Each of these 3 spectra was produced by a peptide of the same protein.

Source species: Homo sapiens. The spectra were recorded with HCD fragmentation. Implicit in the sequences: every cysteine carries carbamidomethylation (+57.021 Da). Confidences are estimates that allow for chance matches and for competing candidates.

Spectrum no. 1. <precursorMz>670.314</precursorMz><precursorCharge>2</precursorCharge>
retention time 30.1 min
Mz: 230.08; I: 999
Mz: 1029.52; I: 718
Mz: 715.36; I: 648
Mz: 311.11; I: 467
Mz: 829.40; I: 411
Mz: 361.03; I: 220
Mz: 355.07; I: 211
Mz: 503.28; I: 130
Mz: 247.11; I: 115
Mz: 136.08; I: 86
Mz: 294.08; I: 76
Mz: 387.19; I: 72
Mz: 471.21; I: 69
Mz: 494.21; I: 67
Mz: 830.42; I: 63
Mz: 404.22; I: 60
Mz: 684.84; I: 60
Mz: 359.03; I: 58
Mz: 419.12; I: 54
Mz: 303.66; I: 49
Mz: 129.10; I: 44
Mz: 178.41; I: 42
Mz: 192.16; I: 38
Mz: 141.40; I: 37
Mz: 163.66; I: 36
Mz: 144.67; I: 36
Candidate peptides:
- YM(ox)SLNPDVQEK (0.99)
Annotated peaks: 129.10: y1-H2O | 136.08: immonium Y | 247.11: b2-CH4SO | 311.11: b2 | 387.19: y3-NH3 | 404.22: y3 | 503.28: y4 | 715.36: y6 | 829.40: y7 | 1029.52: y9

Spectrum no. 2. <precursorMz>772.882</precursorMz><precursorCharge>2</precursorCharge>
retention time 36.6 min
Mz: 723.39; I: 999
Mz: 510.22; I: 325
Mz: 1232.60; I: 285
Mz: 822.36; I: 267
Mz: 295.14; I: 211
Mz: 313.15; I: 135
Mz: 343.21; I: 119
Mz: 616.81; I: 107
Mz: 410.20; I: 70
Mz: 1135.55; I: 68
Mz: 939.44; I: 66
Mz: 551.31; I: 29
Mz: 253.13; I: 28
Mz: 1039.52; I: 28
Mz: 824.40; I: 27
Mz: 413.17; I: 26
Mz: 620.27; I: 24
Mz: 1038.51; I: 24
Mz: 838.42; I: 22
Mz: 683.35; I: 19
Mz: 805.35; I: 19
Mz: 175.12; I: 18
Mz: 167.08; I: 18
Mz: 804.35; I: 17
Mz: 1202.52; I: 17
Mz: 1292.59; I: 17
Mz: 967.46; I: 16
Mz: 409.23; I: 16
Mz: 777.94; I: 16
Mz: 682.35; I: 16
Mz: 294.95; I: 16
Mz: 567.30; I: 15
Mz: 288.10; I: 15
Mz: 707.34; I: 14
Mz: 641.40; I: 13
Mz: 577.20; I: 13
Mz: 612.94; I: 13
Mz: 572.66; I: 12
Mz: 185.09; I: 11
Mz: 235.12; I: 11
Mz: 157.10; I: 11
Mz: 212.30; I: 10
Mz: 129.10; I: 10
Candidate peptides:
- PSQPPAEDPPWPAR (0.99)
Annotated peaks: 157.10: a2 | 167.08: b2-H2O | 175.12: y1 | 185.09: b2 | 295.14: b3-H2O | 313.15: b3 | 343.21: y3 | 410.20: b4 | 413.17: internal PAED | 510.22: internal PPAED | 616.81: y11^2+ | 707.34: b7 | 723.39: y6 | 804.35: b8-H2O | 822.36: b8 | 838.42: y7 | 967.46: y8 | 1135.55: y10 | 1232.60: y11

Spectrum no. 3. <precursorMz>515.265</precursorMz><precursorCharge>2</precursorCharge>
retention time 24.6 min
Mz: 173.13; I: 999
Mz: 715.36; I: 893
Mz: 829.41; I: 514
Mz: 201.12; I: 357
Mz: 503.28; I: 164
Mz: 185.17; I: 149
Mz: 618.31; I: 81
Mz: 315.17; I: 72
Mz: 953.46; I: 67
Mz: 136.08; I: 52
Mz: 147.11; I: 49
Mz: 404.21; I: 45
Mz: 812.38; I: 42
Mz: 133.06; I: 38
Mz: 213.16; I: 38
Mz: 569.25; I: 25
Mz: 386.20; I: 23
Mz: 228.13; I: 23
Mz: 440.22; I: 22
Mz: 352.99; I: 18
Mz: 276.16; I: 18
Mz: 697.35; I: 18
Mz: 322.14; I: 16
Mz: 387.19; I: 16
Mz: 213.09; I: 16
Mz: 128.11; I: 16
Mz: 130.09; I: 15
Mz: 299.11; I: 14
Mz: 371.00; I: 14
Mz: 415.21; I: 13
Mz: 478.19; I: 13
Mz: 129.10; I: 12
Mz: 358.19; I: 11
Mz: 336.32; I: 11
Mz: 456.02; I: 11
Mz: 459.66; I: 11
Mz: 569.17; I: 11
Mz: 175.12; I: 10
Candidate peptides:
- SLNPDVQEK (0.99)
Annotated peaks: 129.10: y1-H2O | 130.09: y1-NH3 | 147.11: y1 | 173.13: a2 | 201.12: b2 | 213.09: internal PD | 228.13: internal LN | 276.16: y2 | 315.17: b3 | 358.19: y6^2+ | 386.20: y3-H2O | 387.19: y3-NH3 | 404.21: y3 | 415.21: y7^2+ | 440.22: internal LNPD | 503.28: y4 | 618.31: y5 | 697.35: y6-H2O | 715.36: y6 | 812.38: y7-NH3 | 829.41: y7

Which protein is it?
Cytochrome P450 2U1 (CYP2U1, Q7Z449).

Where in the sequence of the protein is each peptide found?
PSQPPAEDPPWPAR (6-19), YMSLNPDVQEK (367-377), SLNPDVQEK (369-377).

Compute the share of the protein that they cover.
25 of 544 amino acid residues (5%).